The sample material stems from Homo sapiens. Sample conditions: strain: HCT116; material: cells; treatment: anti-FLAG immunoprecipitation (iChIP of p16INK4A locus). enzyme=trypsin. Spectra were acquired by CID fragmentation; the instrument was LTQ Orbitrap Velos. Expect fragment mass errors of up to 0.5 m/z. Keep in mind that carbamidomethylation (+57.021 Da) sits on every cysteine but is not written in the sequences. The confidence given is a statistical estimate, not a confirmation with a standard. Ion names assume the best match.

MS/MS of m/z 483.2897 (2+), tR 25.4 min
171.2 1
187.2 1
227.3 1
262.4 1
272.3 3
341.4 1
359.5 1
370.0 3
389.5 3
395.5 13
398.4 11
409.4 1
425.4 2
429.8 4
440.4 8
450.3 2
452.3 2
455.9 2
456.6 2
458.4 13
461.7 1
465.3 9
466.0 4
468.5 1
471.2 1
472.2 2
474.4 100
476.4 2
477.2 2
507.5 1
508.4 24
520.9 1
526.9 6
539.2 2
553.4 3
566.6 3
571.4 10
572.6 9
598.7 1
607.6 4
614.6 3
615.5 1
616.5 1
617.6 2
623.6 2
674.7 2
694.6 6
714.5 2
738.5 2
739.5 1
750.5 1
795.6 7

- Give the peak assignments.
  [(395.5, "y3 +NQK(+6)"), (508.4, "y4 +I"), (607.6, "y5 +V"), (694.6, "y6 +S"), (398.4, "y7 2+ +T"), (272.3, "b3 +GLT"), (458.4, "b5 +SV"), (571.4, "b6 +I"), (389.5, "y7-H2O 2+"), (440.4, "b5-H2O"), (553.4, "b6-H2O"), (474.4, "p-H2O 2+")]

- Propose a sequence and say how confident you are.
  {"GLTSVINQK(+6)": "98%"}

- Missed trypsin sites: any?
  None.

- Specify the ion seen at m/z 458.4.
  The signal at m/z 458.4 corresponds to b5, namely the first 5 residues (GLTSV), charge 1+.